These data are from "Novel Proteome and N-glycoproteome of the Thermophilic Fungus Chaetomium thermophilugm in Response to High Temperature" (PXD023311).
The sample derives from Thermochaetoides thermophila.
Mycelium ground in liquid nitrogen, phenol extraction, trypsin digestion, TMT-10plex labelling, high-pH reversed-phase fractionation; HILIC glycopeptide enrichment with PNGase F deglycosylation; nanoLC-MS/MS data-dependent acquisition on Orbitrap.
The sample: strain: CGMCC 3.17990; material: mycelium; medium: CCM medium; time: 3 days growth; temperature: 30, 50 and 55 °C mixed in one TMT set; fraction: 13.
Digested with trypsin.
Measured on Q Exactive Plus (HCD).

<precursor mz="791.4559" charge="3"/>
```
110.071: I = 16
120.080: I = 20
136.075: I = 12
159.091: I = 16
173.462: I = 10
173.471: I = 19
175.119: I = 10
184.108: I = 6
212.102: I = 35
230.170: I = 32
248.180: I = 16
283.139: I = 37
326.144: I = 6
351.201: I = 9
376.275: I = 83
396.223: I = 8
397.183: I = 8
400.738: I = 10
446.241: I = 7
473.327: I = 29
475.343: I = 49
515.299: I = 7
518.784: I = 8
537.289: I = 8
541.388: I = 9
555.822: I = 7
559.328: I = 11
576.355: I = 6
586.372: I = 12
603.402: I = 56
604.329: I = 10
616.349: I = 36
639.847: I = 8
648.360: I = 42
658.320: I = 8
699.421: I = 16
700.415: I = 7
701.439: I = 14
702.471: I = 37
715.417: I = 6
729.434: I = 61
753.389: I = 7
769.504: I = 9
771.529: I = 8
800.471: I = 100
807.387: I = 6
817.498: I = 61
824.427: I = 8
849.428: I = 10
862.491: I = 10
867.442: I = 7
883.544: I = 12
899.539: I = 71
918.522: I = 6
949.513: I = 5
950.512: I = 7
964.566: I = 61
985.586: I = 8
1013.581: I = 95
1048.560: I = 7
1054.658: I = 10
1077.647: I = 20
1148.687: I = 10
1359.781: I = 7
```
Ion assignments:
y1 376.275
y2 475.343
y3 603.402
y4 702.471
y5 817.498
y6 964.566
y7 1077.647
y8 1148.687
y10 1359.781
b2 446.241
b3 559.328
b4 616.349
b5 729.434
b6 800.471
b7 899.539
b8 1013.581
y3-17 586.372
y5-17^2+ 400.738
a5 701.439
a8 985.586
int NP-28 184.108
int NP 212.102
int PNA 283.139
int NPN 326.144
int PNAL 396.223
int NPNA 397.183
int PNALFD 658.320
immonium F 120.080
cleaved tag 230.170
Proposed peptides:
1) [+229.1629]-DTLGIAVNPNALFDVQVK[+229.1629] (99%)
PTMs: a TMT 6/10/11-plex tag on the N-terminus and a TMT 6/10/11-plex tag on K18 | Calculated mass: 2371.3517 Da | Explained intensity: 72% | Backbone bonds with an ion: 15 of 17 | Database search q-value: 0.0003 | Residues whose order the peaks leave open: D1-T2, P9-N10